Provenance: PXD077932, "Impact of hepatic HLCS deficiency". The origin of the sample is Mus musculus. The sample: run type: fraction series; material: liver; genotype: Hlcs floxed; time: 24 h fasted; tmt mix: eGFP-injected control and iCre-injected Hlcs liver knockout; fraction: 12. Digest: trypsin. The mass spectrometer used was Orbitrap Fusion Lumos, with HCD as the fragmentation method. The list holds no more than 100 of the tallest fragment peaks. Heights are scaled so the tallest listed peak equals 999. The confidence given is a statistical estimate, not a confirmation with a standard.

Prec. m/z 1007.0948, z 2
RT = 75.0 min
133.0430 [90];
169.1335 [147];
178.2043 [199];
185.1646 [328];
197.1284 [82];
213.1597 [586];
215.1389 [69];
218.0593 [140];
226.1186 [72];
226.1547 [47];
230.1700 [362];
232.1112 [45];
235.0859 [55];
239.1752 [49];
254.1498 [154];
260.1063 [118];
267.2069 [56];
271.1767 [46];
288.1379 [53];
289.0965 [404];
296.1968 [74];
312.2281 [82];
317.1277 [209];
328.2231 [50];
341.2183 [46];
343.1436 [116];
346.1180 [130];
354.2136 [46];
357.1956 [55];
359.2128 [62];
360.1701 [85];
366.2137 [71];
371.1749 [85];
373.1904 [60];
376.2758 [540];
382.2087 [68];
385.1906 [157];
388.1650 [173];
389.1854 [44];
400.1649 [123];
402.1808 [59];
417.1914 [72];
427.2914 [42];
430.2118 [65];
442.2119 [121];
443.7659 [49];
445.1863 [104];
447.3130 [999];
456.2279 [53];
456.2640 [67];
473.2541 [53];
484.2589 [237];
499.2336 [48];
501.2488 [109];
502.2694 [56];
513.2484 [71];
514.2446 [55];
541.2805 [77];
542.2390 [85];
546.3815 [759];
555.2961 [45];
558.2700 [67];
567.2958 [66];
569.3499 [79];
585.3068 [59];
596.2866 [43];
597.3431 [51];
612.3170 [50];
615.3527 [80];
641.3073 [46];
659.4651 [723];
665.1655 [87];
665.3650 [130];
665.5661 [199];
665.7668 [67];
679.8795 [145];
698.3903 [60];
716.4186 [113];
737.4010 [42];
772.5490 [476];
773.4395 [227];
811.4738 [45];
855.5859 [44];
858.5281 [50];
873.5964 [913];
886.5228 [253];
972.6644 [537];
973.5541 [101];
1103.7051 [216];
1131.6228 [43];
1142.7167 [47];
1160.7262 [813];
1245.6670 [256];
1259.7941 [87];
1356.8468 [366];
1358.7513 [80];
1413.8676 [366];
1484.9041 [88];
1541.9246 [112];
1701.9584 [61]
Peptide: VLVC[+57.0215]GAGPVGMVTLLVAK[+229.1629] (confidence 99%)
Error: +1.1 ppm; Matched intensity: 70%; Bond coverage: 16 of 17; Protein's organism: Mus musculus; Measured neutral mass: 2012.175 Da; Stretches of unproven order: V1-L2
Annotated peaks:
133.0430: immonium C(cam)
169.1335: internal PV-CO
185.1646: a2
197.1284: internal PV
213.1597: b2
215.1389: internal TL
218.0593: internal C[+57.0215]G
226.1186: internal AGP
230.1700: tag ion
232.1112: internal VC[+57.0215]-CO
254.1498: internal GPV
260.1063: internal VC[+57.0215]
288.1379: internal VGM
289.0965: internal C[+57.0215]GA
312.2281: b3
317.1277: internal VC[+57.0215]G
328.2231: internal TLL
346.1180: internal C[+57.0215]GAG
373.1904: internal LVC[+57.0215]
376.2758: y1
385.1906: internal PVGM
388.1650: internal VC[+57.0215]GA
389.1854: internal GMVT
427.2914: internal VTLL
430.2118: internal LVC[+57.0215]G
447.3130: y2
484.2589: internal PVGMV
546.3815: y3
585.3068: internal PVGMVT
659.4651: y4
772.5490: y5
855.5859: y6-H2O
873.5964: y6
972.6644: y7
1103.7051: y8
1142.7167: y9-H2O
1160.7262: y9
1259.7941: y10
1356.8468: y11
1413.8676: y12
1484.9041: y13
1541.9246: y14
1701.9584: y15